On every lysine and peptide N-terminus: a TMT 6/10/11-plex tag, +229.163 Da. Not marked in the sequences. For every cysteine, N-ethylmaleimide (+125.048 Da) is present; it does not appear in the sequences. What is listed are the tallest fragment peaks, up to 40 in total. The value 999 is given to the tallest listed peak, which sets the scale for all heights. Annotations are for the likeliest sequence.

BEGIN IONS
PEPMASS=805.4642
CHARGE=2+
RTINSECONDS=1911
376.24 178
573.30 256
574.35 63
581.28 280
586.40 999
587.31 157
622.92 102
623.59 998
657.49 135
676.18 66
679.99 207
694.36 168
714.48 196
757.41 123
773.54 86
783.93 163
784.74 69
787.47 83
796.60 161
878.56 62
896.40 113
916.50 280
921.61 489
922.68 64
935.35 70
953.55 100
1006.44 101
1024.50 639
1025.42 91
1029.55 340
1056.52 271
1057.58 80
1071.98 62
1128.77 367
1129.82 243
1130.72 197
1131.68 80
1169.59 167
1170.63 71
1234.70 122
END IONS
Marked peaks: y3 at 586.40; b7 at 1024.50; y7 at 916.50; y1 at 376.24; b3 at 694.36; p-18^2+ at 796.60; y3 13C at 587.31; y4 at 657.49; b9 at 1234.70; b7-18 at 1006.44; b6 at 953.55; b7 13C at 1025.42; b6-18 at 935.35
Assignment: CHVTGTAPIK [90%]
Formula: C66[13C]8H122N16[15N]2O19S | Monoisotopic mass: 1608.9063 Da | Error: +4.7 ppm | Explained intensity: 38% | Bonds covered: 4 of 9 | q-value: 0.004 | Protein: Titin (Ttn, A2ASS6) | Observed mass: 1608.914 Da

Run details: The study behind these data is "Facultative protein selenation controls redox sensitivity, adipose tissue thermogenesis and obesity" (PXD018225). Organism of origin: Mus musculus. Proteins were proteolysed with trypsin. Measured on LTQ Orbitrap Velos (CID). Fragment m/z values are accurate only to about 0.5.